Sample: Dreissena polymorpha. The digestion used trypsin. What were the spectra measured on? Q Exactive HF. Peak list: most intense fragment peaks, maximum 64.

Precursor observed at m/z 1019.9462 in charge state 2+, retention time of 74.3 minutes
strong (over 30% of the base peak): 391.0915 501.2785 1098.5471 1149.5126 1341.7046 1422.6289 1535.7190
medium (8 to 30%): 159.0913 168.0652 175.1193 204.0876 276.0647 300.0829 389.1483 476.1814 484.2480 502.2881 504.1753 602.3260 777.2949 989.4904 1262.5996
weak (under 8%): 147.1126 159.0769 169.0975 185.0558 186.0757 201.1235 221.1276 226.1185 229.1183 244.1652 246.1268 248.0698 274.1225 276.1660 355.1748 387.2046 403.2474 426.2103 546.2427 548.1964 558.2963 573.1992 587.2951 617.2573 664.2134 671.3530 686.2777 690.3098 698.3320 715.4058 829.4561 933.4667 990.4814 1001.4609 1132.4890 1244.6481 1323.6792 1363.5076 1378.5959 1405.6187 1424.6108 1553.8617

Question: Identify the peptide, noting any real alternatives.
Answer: DC[Carbamidomethyl]DIIC[Carbamidomethyl]IC[Carbamidomethyl]C[Carbamidomethyl]NLTPQTR
Confidence: confident

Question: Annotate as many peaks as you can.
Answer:
175.1193 → y1+
201.1235 → int(DI-CO)
226.1185 → int(PQ)
229.1183 → int(DI)
246.1268 → int(IC[Carbamidomethyl]-CO)
248.0698 → a2+
274.1225 → int(IC[Carbamidomethyl])
276.0647 → b2+
276.1660 → y2+
387.2046 → int(IIC[Carbamidomethyl])
389.1483 → int(C[Carbamidomethyl]DI)
391.0915 → b3+
476.1814 → a4+
484.2480 → y4-NH3+
501.2785 → y4+
504.1753 → b4+
548.1964 → int(IC[Carbamidomethyl]C[Carbamidomethyl]N)
602.3260 → y5+
617.2573 → b5+
715.4058 → y6+
777.2949 → b6+
829.4561 → y7+
989.4904 → y8+
1132.4890 → y9-NH3+
1149.5126 → y9+
1262.5996 → y10+
1422.6289 → y11+
1535.7190 → y12+

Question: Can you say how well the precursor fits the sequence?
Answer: The calculated m/z is 1019.9443, so the error is +1.9 ppm.

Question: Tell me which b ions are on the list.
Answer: b2, b3, b4, b5 and b6.

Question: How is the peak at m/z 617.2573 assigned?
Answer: Peak m/z 617.2573 -> b5+: the first 5 residues (DCDII), charge 1+.

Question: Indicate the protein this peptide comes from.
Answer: Glyoxylate reductase/hydroxypyruvate reductase (DPMN_168429, A0A9D4IZM8), residues 205 to 220.